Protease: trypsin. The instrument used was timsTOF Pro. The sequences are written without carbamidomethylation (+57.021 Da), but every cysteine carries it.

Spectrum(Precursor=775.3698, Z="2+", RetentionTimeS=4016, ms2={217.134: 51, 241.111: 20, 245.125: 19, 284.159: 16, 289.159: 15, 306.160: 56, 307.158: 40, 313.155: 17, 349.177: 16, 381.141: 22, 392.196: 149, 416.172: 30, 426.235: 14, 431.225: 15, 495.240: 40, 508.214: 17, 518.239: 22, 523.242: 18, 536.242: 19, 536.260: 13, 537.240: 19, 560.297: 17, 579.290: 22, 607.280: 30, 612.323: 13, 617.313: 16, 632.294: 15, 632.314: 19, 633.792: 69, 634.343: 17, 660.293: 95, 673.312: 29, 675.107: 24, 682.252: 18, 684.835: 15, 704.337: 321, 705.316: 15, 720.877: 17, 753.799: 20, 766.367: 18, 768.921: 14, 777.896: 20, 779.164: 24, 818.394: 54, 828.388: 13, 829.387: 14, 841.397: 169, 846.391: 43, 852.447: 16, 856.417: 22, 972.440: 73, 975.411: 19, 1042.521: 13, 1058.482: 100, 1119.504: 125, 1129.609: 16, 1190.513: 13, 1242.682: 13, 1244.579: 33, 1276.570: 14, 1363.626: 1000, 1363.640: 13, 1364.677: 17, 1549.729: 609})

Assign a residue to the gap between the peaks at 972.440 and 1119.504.
Peak-to-peak difference 147.064; matches phenylalanine (F), residue mass 147.068.

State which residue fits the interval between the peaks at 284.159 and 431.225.
They sit 147.066 apart, and that matches phenylalanine (F) (residue mass 147.068).

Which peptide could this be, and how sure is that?
1) SVPFFMHPVSDMR | confident

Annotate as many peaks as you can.
306.160 → y2+
508.214 → y4+
607.280 → y5+
704.337 → y6+
841.397 → y7+
972.440 → y8+
1119.504 → y9+
633.792 → y10++
1363.626 → y11+
284.159 → b3+
431.225 → b4+
846.391 → b7+
1042.521 → b9+
1244.579 → b11+
673.312 → y11-H2O++
560.297 → b5-H2O+
828.388 → b7-H2O+
818.394 → a7+
766.367 → precursor-H2O++
1549.729 → precursor+
392.196 → internal PFF
416.172 → internal FMH
660.293 → internal PFFMH
829.387 → b7-H2O+ 13C